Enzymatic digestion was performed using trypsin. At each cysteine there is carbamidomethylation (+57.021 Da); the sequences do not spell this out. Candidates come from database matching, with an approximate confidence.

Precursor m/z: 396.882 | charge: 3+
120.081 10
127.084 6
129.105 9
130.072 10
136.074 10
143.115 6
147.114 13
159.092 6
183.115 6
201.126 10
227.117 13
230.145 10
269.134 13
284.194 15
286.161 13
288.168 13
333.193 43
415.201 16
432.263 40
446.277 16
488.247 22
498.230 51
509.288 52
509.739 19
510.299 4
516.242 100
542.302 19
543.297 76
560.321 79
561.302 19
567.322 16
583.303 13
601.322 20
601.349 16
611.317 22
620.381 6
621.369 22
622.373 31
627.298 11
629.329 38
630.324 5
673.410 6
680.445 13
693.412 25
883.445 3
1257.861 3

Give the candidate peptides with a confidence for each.
ERETLQVWK (prob. 99%)

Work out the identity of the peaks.
147.11,y1
159.09,imm(W)
333.19,y2
415.20,b3
432.26,y3
488.25,a4
498.23,b4-H2O
516.24,b4
543.30,y4-NH3
560.32,y4
611.32,b5-H2O
629.33,b5
673.41,y5

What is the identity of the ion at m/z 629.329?
The signal at m/z 629.329 corresponds to b5, namely the first 5 residues (ERETL), charge 1+.